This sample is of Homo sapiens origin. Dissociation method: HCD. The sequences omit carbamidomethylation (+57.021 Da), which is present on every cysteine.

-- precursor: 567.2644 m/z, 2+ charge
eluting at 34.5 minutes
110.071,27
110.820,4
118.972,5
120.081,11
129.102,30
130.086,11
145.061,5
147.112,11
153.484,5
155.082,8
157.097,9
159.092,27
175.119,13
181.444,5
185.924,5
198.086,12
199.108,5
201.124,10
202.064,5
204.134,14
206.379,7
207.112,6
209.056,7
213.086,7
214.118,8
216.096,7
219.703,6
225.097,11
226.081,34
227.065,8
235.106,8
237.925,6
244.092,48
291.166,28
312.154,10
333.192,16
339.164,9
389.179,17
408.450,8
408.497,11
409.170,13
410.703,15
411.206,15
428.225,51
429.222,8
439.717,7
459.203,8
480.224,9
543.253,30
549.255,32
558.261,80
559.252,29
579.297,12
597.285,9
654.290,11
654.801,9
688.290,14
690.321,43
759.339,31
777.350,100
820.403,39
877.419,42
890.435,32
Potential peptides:
- QDISFDHSGK (secure)
PTMs: none; Chemical formula: C48H72N14O18; Precursor mass error: -0.6 ppm; Intensity explained: 60%; Backbone bonds with an ion: 8 of 9; From protein: Platelet-activating factor acetylhydrolase IB subunit beta (PAFAH1B1, P43034); Location: 154-163; Protein's organism: Homo sapiens; Observed mass: 1132.514 Da; Order not fixed by the main ion series: Q1-D2
Peak assignments:
ion	m/z
y7	777.350
prec-H2O++	558.261
y4	428.225
b2	244.092
y6	690.321
b2-H2O	226.081
y8	890.435
y7-H2O	759.339
y1-H2O	129.102
y5	543.253
y3	291.166
imm(H)	110.071
y7++	389.179
b6-H2O	688.290
y2	204.134
HS internal	225.097
imm(F)	120.081
y1-NH3	130.086
y1	147.112
IS internal	201.124
b3-H2O	339.164
SF internal	235.106
b2-NH3	227.065
a2	216.096
SF-CO internal	207.112
SG internal	145.061